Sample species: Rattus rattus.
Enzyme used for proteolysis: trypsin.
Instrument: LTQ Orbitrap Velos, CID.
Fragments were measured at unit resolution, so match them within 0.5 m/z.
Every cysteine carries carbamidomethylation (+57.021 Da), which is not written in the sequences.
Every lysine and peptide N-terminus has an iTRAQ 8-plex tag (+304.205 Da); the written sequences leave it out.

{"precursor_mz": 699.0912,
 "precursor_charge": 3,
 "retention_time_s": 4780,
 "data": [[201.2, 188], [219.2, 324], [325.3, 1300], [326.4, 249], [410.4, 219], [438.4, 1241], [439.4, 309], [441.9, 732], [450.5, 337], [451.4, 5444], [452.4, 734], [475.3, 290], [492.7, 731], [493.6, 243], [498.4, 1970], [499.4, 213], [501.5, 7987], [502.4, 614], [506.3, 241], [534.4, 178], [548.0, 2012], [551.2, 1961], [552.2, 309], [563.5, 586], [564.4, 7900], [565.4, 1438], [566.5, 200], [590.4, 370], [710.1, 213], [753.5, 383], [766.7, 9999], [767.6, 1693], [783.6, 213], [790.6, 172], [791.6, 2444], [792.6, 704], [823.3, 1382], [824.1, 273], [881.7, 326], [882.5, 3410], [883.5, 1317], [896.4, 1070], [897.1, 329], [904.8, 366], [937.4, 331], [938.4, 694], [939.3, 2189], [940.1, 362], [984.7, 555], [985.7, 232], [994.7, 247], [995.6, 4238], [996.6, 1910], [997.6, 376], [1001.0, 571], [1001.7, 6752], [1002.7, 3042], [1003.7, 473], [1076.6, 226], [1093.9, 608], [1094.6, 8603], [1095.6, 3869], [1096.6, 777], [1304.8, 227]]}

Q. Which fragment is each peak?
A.
ion	m/z
y1 +K	451.4
y2 +I	564.4
y4 +NL	791.6
y5 +I	904.8
y6 +P	1001.7
y6^2	501.5
y7^2 +V	551.2
b2 +GI	475.3
b3 +D	590.4
b5 +YE	882.5
b6 +I	995.6
b6^2	498.4
b7 +V	1094.6
b7^2	548.0
b9 +PI	1304.8
b10^2 +N	710.1
b11^2 +L	766.7
b12^2 +I	823.3
y6-NH3	984.7
b7-H2O	1076.6
y1+i	452.4
y2+i	565.4
y4+i	792.6
b5+i	883.5
y6-NH3+i	985.7
b6+i	996.6
y6+i	1002.7
b7+i	1095.6

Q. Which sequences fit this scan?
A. GIDYEIVPINLIK
Match probability: 99%

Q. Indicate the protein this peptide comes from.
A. Maleylacetoacetate isomerase (Gstz1, P57113, Rattus norvegicus), residues 28 to 40.

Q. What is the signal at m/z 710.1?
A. What appears at m/z 710.1 is b10^2, namely the first 10 residues (GIDYEIVPIN), charge 2+.

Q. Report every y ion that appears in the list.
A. y1, y2, y4, y5, y6 and y7.